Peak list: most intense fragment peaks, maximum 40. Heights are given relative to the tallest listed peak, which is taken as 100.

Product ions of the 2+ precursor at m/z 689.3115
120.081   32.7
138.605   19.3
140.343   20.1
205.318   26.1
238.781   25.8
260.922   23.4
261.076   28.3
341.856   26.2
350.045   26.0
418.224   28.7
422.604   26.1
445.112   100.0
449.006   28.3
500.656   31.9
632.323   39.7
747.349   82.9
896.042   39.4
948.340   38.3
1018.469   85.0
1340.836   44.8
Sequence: DPFDGVDEENLK (strong, 90%)
Calculated mass: 1376.6096 Da | Error: -0.8 ppm | Backbone bonds with an ion: 3 of 11 | Residues whose order the peaks leave open: D1-F3, D4-V6, E8-K12
What each peak is: y5 = 632.323, y6 = 747.349, y9 = 1018.469, F immonium = 120.081

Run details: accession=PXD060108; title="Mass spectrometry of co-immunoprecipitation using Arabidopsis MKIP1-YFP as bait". The sample was prepared from Arabidopsis thaliana. The proteins were cleaved with trypsin. Tandem mass spectra were obtained on Q Exactive. These are deconvoluted peaks, so an ion of higher charge, the precursor included, can appear at its 1+ m/z.